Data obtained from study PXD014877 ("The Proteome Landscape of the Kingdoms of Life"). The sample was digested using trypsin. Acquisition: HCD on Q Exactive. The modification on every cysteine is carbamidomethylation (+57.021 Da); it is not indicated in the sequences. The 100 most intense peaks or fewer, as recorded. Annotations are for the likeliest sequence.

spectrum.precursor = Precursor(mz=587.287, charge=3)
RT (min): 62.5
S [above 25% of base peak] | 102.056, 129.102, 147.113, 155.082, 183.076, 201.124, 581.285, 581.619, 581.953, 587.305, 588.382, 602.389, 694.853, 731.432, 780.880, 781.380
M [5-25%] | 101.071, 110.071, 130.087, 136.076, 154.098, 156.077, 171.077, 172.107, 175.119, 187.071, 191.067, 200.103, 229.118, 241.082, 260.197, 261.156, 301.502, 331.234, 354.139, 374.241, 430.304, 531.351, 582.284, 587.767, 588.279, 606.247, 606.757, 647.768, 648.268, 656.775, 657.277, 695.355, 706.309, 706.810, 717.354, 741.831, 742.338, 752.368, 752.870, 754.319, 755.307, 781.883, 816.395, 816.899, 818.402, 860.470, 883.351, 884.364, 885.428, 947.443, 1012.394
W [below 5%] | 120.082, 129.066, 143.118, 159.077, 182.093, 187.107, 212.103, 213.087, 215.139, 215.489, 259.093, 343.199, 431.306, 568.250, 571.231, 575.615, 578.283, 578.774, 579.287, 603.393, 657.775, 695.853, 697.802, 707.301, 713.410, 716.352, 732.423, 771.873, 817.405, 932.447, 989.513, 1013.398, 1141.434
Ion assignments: 147.113 (y(1) +K) | 260.197 (y(2) +L) | 331.234 (y(3) +A) | 430.304 (y(4) +V) | 531.351 (y(5) +T) | 602.389 (y(6) +A) | 731.432 (y(7) +E) | 860.470 (y(8) +E) | 989.513 (y(9) +E) | 694.853 (y(13)++) | 752.368 (y(14)++ +N[Deamidated]) | 780.880 (y(15)++ +G) | 816.395 (y(16)++ +A) | 200.103 (b(2) +QA) | 129.102 (y(1)-H2O) | 130.087 (y(1)-NH3) | 579.287 (y(11)-H2O++) | 771.873 (y(15)-H2O++) | 182.093 (b(2)-H2O) | 183.076 (b(2)-NH3) | 354.139 (b(4)-H2O) | 568.250 (b(6)-NH3) | 754.319 (b(8)-NH3) | 883.351 (b(9)-NH3) | 1012.394 (b(10)-NH3) | 1141.434 (b(11)-NH3) | 606.247 (b(12)-H2O++) | 656.775 (b(13)-H2O++) | 706.309 (b(14)-H2O++) | 741.831 (b(15)-H2O++) | 101.071 (a(1)) | 172.107 (a(2)) | 581.285 (precursor-H2O+++) | 129.066 (internal AG) | 159.077 (internal GE-CO) | 187.071 (internal GE) | 201.124 (internal TV) | 241.082 (internal EE-H2O) | 259.093 (internal EE) | 343.199 (internal ATVA) | 102.056 (imm. E) | 431.306 (y(4) isotope) | 581.619 (precursor-H2O+++ isotope) | 581.953 (precursor-H2O+++ 2nd isotope) | 582.284 (precursor-H2O+++ 3rd isotope) | 603.393 (y(6) isotope) | 657.277 (b(13)-H2O++ isotope) | 657.775 (b(13)-H2O++ 2nd isotope) | 695.355 (y(13)++ isotope) | 695.853 (y(13)++ 2nd isotope) | 706.810 (b(14)-H2O++ isotope) | 742.338 (b(15)-H2O++ isotope) | 752.870 (y(14)++ isotope) | 781.380 (y(15)++ isotope) | 781.883 (y(15)++ 2nd isotope) | 816.899 (y(16)++ isotope) | 817.405 (y(16)++ 2nd isotope) | 1013.398 (b(10)-NH3 isotope)
First choice: QAGN[Deamidated]GRGEEEEATVALK
Confidence: 98%
Mods: deamidation on N4; Intensity explained: 68%; Cleavages seen: 13 of 16; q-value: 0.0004; Measured neutral mass: 1758.839 Da; Residues the ladder does not order: G5-E8